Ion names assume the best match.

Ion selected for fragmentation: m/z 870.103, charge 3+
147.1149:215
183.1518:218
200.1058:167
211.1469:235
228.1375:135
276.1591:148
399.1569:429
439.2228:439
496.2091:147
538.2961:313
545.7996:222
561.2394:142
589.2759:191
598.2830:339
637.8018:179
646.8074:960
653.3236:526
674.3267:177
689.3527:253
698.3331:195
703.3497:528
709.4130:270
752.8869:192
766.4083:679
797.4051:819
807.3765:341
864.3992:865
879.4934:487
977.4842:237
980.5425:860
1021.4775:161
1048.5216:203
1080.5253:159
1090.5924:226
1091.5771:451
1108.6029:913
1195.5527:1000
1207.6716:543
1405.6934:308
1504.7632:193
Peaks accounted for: 864.3992 -> y10+ | 807.3765 -> y9+ | 977.4842 -> y11+ | 147.1149 -> y1+ | 1048.5216 -> y12+ | 589.2759 -> y6-NH3+ | 674.3267 -> b7+ | 1021.4775 -> b10+ | 561.2394 -> b6+
Candidate: AGTEAMIAFEPDTIIALGGGSAMDAAK (prob. 90%)
Formula: C112H182N28O39S2
Bonds covered: 8 of 26
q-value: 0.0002
Neutral mass: 2607.287 Da
Residues the ladder does not order: A1-M6, A8-E10, P11-I15, G19-A26

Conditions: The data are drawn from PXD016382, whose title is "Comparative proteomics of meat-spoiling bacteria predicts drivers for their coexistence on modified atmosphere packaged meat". Sample conditions: material: bacterial cells; medium: meat simulation medium; time: exponential growth phase. Digestion was done with trypsin. Recorded with HCD fragmentation (instrument: Q Exactive HF-X).